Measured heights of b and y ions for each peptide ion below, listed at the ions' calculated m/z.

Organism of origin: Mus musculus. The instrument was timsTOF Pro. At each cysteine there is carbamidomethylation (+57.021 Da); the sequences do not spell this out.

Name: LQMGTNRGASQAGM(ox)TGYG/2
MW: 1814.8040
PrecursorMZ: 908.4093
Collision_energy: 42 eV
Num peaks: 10
397.1718 670 y4+
430.2119 670 b4+
531.2595 670 b5+
544.2072 746 y5+
601.2286 708 y6+
672.2657 898 y7+
800.3243 228 y8+
858.4250 948 b8+
887.3564 847 y9+
929.4622 999 b9+

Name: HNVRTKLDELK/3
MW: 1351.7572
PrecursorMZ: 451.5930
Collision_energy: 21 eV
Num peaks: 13
304.6668 390 b5++
389.2395 666 y3+
482.7698 459 b8++
504.2664 184 y4+
547.2911 999 b9++
551.3350 419 y9++
603.8331 591 b10++
608.3564 465 y10++
617.3505 190 y5+
736.4213 166 b6+
846.4931 57 y7+
849.5054 52 b7+
964.5323 413 b8+

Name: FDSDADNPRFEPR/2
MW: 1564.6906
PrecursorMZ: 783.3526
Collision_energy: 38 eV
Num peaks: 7
536.1987 253 b5+
548.2827 569 y4+
651.2256 999 b6+
765.2686 114 b7+
801.4366 278 y6+
915.4796 658 y7+
1018.4225 670 b9+

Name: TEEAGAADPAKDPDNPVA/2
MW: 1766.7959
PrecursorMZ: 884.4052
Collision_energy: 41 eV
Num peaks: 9
360.1401 500 b3+
431.1772 560 b4+
488.1987 999 b5+
559.2358 347 b6+
612.2988 306 y6+
630.2729 560 b7+
727.3257 449 y7+
745.2999 897 b8+
1023.5106 449 y10+

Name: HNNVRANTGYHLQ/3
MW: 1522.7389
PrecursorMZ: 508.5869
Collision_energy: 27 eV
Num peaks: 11
397.2194 621 y3+
454.2283 594 b8++
482.7390 959 b9++
564.2707 729 b10++
621.3216 635 b5+
632.8001 999 b11++
636.8258 702 y11++
689.3422 675 b12++
693.8473 513 y12++
806.4016 904 b7+
964.4708 837 b9+

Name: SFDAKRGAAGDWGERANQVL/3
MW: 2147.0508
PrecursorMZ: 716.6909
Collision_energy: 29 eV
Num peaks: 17
452.7354 598 b9++
473.2718 401 y4+
538.7596 731 b11++
658.3231 830 y12++
700.4100 571 y6+
724.8313 999 b14++
802.8818 500 b15++
829.4526 392 y7+
838.4004 794 b16++
886.4741 571 y8+
895.4219 419 b17++
957.4825 401 y18++
959.4512 553 b18++
961.4850 321 b10+
1008.9854 428 b19++
1072.5535 312 y9+
1076.5120 187 b11+

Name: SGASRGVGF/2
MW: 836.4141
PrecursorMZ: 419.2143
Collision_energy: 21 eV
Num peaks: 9
379.1976 144 y4+
459.2310 76 b5+
516.2525 89 b6+
535.2987 129 y5+
615.3209 999 b7+
622.3307 615 y6+
672.3423 834 b8+
693.3679 532 y7+
750.3893 543 y8+

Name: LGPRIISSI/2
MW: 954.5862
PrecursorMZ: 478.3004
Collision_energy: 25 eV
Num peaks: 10
306.1660 421 y3+
424.2667 438 b4+
532.3341 260 y5+
537.3508 409 b5+
650.4348 421 b6+
688.4352 227 y6+
737.4669 541 b7+
785.4880 512 y7+
824.4988 999 b8+
842.5094 528 y8+

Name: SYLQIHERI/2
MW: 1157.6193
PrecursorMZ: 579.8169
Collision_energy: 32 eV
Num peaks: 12
364.1867 209 b3+
417.2456 142 y3+
492.2453 208 b4+
554.3045 999 y4+
605.3293 69 b5+
667.3886 642 y5+
742.3882 95 b6+
795.4471 939 y6+
871.4308 62 b7+
908.5312 419 y7+
1027.5320 73 b8+
1071.5946 31 y8+

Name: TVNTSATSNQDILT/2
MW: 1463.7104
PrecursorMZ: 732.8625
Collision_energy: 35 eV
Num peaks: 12
416.2140 342 b4+
461.2606 71 y4+
503.2460 567 b5+
574.2831 277 b6+
589.3192 335 y5+
675.3308 245 b7+
703.3621 999 y6+
762.3629 116 b8+
790.3941 271 y7+
891.4418 309 y8+
1004.4644 271 b10+
1049.5110 122 y10+